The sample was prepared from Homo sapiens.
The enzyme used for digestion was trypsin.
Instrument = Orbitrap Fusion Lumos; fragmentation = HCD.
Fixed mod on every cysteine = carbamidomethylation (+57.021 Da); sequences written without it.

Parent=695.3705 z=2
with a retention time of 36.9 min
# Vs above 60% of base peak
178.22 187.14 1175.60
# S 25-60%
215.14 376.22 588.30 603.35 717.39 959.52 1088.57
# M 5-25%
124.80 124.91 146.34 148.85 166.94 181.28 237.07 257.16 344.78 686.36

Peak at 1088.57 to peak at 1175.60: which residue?
Here the gap is 87.03, a match for serine (S) with its residue mass of 87.03.

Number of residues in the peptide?
The peptide has 11 residues.

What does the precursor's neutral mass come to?
First m/z − 1.00728, then × 2: 1388.726 Da.

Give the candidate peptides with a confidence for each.
1) TLSEK[GG]NNITQK, probability 0.99

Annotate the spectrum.
y3 +TQK at 376.22; y5 +NI at 603.35; y6 +N at 717.39; y7 +K[GG] at 959.52; y8 +E at 1088.57; y9 +S at 1175.60; y9^2+ at 588.30; b2 +TL at 215.14; y2-H2O at 257.16; a2 at 187.14; p-H2O^2+ at 686.36

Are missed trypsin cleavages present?
Zero.

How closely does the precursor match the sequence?
The mass error is +0.4 ppm, as the calculated m/z is 695.3703.

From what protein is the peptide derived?
DNA-dependent protein kinase catalytic subunit (PRKDC, P78527), residues 2825 to 2835.

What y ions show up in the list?
y3, y5, y6, y7, y8 and y9.